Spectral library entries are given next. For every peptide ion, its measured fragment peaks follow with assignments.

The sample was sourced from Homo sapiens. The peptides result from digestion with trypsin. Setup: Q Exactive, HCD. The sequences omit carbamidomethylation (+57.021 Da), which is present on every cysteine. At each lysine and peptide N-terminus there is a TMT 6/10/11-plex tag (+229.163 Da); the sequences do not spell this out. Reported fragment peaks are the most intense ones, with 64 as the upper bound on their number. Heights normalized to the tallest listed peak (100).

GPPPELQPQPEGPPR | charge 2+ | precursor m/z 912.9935
[149.777, 8]
[149.785, 6]
[155.081, 12] "internal-GP"
[175.119, 12] "y1"
[178.186, 31]
[178.192, 22]
[186.153, 7]
[188.160, 7]
[195.113, 6] "internal-PP"
[209.092, 6] "internal-PE-H2O"
[212.140, 13]
[226.119, 16] "internal-QP"
[227.103, 16] "internal-PE"
[230.170, 95] "intact tag"
[248.181, 8]
[255.145, 14] "y2-NH3"
[259.197, 30] "a1"
[284.124, 10] "internal-PEG"
[287.192, 94] "b1"
[309.193, 14]
[324.156, 12] "internal-PPE"
[340.187, 6] "internal-PEL"
[352.198, 35] "y3-NH3"
[356.250, 7] "a2"
[369.225, 21] "y3"
[384.245, 39] "b2"
[409.220, 18] "y4-NH3"
[421.209, 13] "internal-PPPE"
[426.247, 100] "y4"
[437.241, 8] "internal-PPEL"
[453.304, 14] "a3"
[468.245, 5] "internal-PELQ"
[495.257, 6]
[565.299, 19] "internal-PPELQ"
[592.310, 8]
[635.317, 18] "y6-NH3"
[652.343, 28] "y6"
[662.352, 14] "internal-PPPELQ"
[679.400, 11] "a5"
[707.395, 29] "b5"
[721.377, 43] "y13^2+"
[769.903, 18] "y14^2+"
[792.484, 7] "a6"
[820.479, 27] "b6"
[837.506, 6]
[860.429, 12] "y8-NH3"
[877.455, 72] "y8"
[887.466, 10]
[920.545, 11] "a7"
[948.539, 48] "b7"
[988.487, 10] "y9-NH3"
[1005.515, 16] "y9"
[1118.598, 32] "y10"
[1173.645, 15] "b9"
[1247.641, 6] "y11"
[1344.693, 58] "y12"
[1399.748, 6] "b11"
[1441.746, 53] "y13"
[1538.799, 40] "y14"
[1595.826, 21]
[1649.831, 8]
[1666.858, 32]
[1667.858, 38]
[1670.867, 55]
Confidence: 0.99

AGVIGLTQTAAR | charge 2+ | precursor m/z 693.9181
[112.087, 8] "imm. R-NH3"
[120.081, 10]
[122.071, 12]
[136.076, 25]
[158.093, 19] "y1-NH3"
[171.077, 10]
[173.150, 9]
[175.119, 73] "y1"
[178.184, 26]
[178.191, 57]
[186.153, 8]
[188.160, 8]
[212.103, 10] "internal-TQ-H2O"
[227.103, 7]
[229.130, 13] "y2-NH3"
[230.114, 14] "internal-TQ"
[230.171, 100] "intact tag"
[246.157, 10] "y2"
[248.181, 24]
[254.151, 10]
[264.110, 14]
[273.213, 28] "a1"
[300.167, 8] "y3-NH3"
[301.208, 29] "b1"
[313.151, 9]
[317.194, 8] "y3"
[358.230, 40] "b2"
[363.178, 13]
[370.748, 7]
[376.277, 10]
[400.278, 7]
[401.216, 7] "y4-NH3"
[412.266, 12]
[418.242, 10] "y4"
[421.272, 10]
[429.303, 41] "a3"
[457.299, 68] "b3"
[526.242, 9]
[526.820, 7]
[570.383, 41] "b4"
[627.405, 62] "b5"
[647.348, 8] "y6"
[663.914, 8]
[671.906, 22]
[672.426, 7]
[684.913, 12] "p-H2O^2+"
[712.494, 12] "a6"
[740.489, 49] "b6"
[769.406, 7]
[817.455, 44] "y8"
[823.526, 10] "b7-H2O"
[841.537, 27] "b7"
[930.539, 42] "y9"
[969.597, 10] "b8"
[1029.608, 8] "y10"
[1070.644, 8] "b9"
[1086.629, 42] "y11"
[1141.679, 7] "b10"
[1157.666, 29]
[1188.687, 7]
[1211.680, 7]
[1214.692, 13]
[1228.703, 75]
[1231.713, 78]
Confidence: 0.99

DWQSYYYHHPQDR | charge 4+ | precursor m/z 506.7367
[110.071, 62] "imm. H"
[136.076, 100] "imm. Y"
[158.093, 6] "y1-NH3"
[159.092, 10] "imm. W"
[175.119, 38] "y1"
[178.189, 37]
[223.108, 20] "internal-SY-CO"
[226.119, 6] "internal-PQ"
[228.113, 6]
[230.171, 21] "intact tag"
[247.131, 7] "internal-HH-CO"
[248.181, 13]
[251.103, 9] "internal-SY"
[252.145, 33]
[258.099, 11]
[258.133, 7] "y4^2+"
[273.135, 9] "internal-YH-CO"
[273.213, 8]
[275.125, 15] "internal-HH"
[290.146, 5] "y2"
[293.664, 4]
[299.139, 13] "internal-YY-CO"
[301.130, 17] "internal-YH"
[326.662, 9] "y5^2+"
[327.135, 5] "internal-YY"
[345.198, 51] "b1"
[362.224, 9]
[395.191, 12] "y6^2+"
[414.167, 5] "internal-SYY"
[418.205, 9] "y3"
[438.188, 5] "internal-YHH"
[446.183, 6]
[464.193, 12] "internal-YYH"
[471.231, 5]
[474.241, 7]
[474.763, 10]
[488.258, 22]
[498.231, 9] "y4-NH3"
[503.283, 10] "a2"
[515.258, 96] "y4"
[530.279, 9]
[531.278, 32] "b2"
[543.263, 5]
[548.304, 38]
[558.255, 8] "y8^2+"
[561.273, 7]
[586.377, 9]
[601.343, 14]
[631.341, 6] "a3"
[652.317, 51] "y5"
[657.415, 9]
[659.336, 21] "b3"
[662.321, 6]
[690.315, 10]
[701.346, 6]
[725.271, 6]
[728.358, 6] "b4-H2O"
[729.349, 5]
[746.368, 9] "b4"
[789.376, 16] "y6"
[804.359, 18]
[854.437, 5]
[952.439, 6] "y7"
[953.442, 6] "y7 iso1"
Confidence: 0.99

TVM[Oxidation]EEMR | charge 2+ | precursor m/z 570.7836
[102.055, 1] "imm. E"
[104.053, 2] "imm. M"
[110.071, 4]
[112.087, 1] "imm. R-NH3"
[155.081, 6]
[158.092, 4] "y1-NH3"
[171.076, 1]
[173.149, 1]
[175.119, 14] "y1"
[176.160, 2]
[178.188, 20]
[186.153, 1]
[226.155, 1]
[230.170, 12] "intact tag"
[248.181, 7]
[258.156, 1]
[289.133, 4] "y2-NH3"
[303.224, 2] "a1"
[303.988, 1]
[306.160, 25] "y2"
[331.218, 5] "b1"
[358.145, 1]
[367.229, 1]
[402.292, 17] "a2"
[422.718, 1]
[430.286, 5] "b2"
[435.202, 4] "y3"
[489.213, 2]
[495.767, 7]
[505.803, 1]
[506.803, 2]
[513.325, 5] "b3-CH4SO"
[516.772, 2]
[527.664, 1]
[529.779, 3]
[531.229, 2]
[534.769, 1]
[538.785, 100] "p-CH4SO^2+"
[544.237, 2]
[546.234, 3] "y4-H2O"
[561.246, 2]
[561.781, 1] "p-H2O^2+"
[563.272, 3]
[565.292, 1]
[577.323, 3] "b3"
[614.371, 3]
[641.997, 1]
[642.367, 9] "b4-CH4SO"
[647.282, 2] "y5-CH4SO"
[706.366, 2] "b4"
[743.415, 7]
[746.351, 5] "y6-CH4SO"
[771.411, 17] "b5-CH4SO"
[835.410, 3] "b5"
[844.428, 4]
[847.399, 3]
[870.408, 2]
[883.404, 1]
[887.430, 2]
[902.452, 2] "b6-CH4SO"
[903.440, 1]
[918.436, 12]
[920.457, 1]
[921.447, 9]
Confidence: 0.99

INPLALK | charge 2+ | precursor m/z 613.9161
[112.087, 5]
[120.081, 20]
[144.081, 11]
[158.092, 8]
[169.134, 4]
[171.092, 5]
[173.150, 4]
[175.119, 17]
[176.160, 7]
[178.189, 33]
[186.153, 5]
[188.160, 4]
[215.114, 6]
[230.170, 100] "intact tag"
[232.141, 87]
[248.181, 4]
[282.182, 5] "internal-PLA"
[301.162, 6]
[312.130, 4]
[312.156, 4]
[315.260, 28] "a1"
[322.140, 6]
[330.141, 6]
[343.255, 33] "b1"
[347.168, 14]
[376.277, 40] "y1"
[396.225, 7] "internal-NPLA"
[429.303, 9] "a2"
[457.298, 33] "b2"
[463.220, 4]
[471.315, 7]
[476.842, 5]
[489.361, 22] "y2"
[492.836, 15]
[505.320, 21]
[554.351, 5] "b3"
[560.399, 23] "y3"
[560.935, 8]
[586.341, 41]
[604.388, 14]
[605.402, 7] "p-NH3^2+"
[639.441, 6] "a4"
[641.305, 12]
[667.435, 13] "b4"
[673.483, 6] "y4"
[717.473, 4]
[733.411, 12]
[738.473, 16] "b5"
[770.535, 38] "y5"
[776.380, 4]
[777.384, 6]
[832.503, 4]
[851.560, 4] "b6"
[852.485, 7]
[880.481, 7]
[884.393, 5]
[884.579, 24] "y6"
[895.546, 4]
[995.505, 12]
[997.474, 4]
[1068.514, 6]
[1068.700, 20]
[1071.521, 6]
[1071.710, 16]
Confidence: 0.99